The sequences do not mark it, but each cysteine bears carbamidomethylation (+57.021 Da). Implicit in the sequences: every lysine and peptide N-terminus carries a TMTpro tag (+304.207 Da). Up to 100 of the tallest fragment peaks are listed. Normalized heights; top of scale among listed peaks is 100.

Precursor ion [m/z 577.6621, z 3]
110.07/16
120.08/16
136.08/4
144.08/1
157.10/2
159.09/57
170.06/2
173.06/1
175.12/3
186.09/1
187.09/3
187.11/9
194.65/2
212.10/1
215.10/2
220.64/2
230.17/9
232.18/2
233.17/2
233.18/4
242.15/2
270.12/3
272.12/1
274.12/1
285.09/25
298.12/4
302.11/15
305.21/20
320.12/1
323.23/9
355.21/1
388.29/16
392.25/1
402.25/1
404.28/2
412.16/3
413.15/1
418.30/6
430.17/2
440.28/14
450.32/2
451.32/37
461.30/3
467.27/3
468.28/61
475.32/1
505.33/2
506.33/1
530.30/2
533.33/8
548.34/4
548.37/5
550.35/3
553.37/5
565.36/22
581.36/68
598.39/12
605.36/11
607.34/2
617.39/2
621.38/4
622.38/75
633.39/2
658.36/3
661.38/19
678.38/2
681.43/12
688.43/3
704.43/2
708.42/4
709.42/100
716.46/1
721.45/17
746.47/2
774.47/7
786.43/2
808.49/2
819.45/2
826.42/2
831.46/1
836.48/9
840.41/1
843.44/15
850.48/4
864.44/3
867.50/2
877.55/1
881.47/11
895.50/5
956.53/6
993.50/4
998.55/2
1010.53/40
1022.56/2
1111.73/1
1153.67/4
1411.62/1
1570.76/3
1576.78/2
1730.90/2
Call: YLQWDVGNK, secure, 99%
Mods: only the fixed ones | Chemical formula: C68[13C]14H125N15[15N]4O21 | Mass error: -0.2 ppm | Organism: Rattus norvegicus | Precursor neutral mass: 1729.964 Da | Stretches of unproven order: none
Peak labels: 136.08 imm Y, 157.10 int. VG, 159.09 imm W, 187.11 int. DV-CO, 215.10 int. DV, 242.15 int. LQ, 272.12 int. DVG, 274.12 int. WD-CO, 302.11 int. WD, 305.21 cleaved tag, 430.17 int. QWD, 440.28 a1, 451.32 y1, 468.28 b1, 548.34 y2-NH3, 553.37 a2, 565.36 y2, 581.36 b2, 605.36 y3-NH3, 622.38 y3, 681.43 a3, 704.43 y4-NH3, 709.42 b3, 721.45 y4, 819.45 y5-NH3, 836.48 y5, 867.50 a4, 895.50 b4, 993.50 b5-NH3, 1010.53 b5, 1022.56 y6

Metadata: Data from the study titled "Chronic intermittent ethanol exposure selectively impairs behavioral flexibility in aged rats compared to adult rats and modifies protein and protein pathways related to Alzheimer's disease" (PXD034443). The sample derives from Rattus norvegicus. Recorded for this sample: material: hippocampus; time: young adult (8 weeks old at start); tmt mix: ethanol gavage and water gavage rats; fraction: 12. Digest: trypsin. Measurements were performed with Q Exactive HF as the instrument.